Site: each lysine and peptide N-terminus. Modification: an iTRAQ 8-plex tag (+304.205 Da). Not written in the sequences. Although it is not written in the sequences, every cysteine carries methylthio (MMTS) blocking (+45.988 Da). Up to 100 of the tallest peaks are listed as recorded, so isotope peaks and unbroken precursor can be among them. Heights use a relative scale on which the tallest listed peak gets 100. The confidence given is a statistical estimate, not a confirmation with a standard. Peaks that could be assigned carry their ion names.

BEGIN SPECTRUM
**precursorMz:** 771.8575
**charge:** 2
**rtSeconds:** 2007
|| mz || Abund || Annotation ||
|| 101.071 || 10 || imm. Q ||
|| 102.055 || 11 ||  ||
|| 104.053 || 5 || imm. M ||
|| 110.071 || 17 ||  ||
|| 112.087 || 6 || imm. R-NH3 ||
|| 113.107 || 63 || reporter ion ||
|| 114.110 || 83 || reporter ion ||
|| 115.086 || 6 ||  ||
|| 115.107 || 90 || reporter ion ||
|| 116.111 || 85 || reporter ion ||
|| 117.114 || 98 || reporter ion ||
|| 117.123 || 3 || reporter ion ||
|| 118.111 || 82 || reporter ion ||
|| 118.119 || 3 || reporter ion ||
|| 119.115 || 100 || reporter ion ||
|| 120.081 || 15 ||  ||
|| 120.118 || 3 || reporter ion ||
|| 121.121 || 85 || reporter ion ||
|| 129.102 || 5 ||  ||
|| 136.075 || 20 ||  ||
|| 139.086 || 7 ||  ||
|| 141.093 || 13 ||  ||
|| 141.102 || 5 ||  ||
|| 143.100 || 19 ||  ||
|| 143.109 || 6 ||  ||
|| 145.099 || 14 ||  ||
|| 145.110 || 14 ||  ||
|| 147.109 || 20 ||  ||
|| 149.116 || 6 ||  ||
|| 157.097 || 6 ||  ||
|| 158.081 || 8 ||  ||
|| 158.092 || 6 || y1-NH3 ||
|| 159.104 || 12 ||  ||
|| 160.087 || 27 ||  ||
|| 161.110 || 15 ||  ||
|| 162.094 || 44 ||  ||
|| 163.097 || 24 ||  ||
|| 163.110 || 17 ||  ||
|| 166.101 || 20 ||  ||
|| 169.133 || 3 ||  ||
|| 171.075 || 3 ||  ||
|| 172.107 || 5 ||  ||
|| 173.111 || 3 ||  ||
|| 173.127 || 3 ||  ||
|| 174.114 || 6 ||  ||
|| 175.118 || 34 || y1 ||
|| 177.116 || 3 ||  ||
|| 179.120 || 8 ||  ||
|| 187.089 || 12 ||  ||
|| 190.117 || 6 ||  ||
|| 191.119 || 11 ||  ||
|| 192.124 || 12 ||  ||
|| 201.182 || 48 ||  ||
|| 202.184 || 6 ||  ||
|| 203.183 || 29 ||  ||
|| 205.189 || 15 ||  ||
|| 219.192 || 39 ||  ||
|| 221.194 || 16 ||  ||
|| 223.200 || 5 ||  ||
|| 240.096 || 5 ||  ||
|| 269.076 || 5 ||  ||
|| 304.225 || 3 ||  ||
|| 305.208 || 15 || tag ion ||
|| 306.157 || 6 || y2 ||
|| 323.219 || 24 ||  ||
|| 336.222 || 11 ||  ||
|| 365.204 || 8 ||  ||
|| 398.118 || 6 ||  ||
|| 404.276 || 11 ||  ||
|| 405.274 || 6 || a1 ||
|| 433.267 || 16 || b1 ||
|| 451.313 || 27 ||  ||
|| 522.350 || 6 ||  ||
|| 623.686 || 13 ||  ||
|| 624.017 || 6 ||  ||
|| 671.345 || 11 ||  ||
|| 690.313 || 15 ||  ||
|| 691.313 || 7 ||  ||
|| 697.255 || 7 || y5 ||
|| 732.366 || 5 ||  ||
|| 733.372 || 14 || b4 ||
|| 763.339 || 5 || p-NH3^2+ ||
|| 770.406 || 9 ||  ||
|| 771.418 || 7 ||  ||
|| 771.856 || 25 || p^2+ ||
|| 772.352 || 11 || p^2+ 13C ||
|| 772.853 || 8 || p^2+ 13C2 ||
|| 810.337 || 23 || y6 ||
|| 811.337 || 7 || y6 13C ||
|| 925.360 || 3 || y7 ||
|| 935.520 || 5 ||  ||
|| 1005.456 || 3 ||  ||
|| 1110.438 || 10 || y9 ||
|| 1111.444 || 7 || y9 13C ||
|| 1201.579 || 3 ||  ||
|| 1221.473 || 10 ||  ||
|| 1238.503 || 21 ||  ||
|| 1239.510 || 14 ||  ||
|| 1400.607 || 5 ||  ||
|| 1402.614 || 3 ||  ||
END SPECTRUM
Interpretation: QNADICQNMR, probability 99%
Mods: only the fixed ones
Elemental formula: C53[13C]7H103N20[15N]O20S3
Precursor error: -3.3 ppm
Cleavages seen: 6 of 9
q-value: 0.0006
Residues the ladder does not order: N2-A3, C6-N8

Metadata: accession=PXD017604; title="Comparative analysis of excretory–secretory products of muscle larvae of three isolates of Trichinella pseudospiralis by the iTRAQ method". The sample originates from Trichinella pseudospiralis. The peptides result from digestion with trypsin. Data were collected on Q Exactive.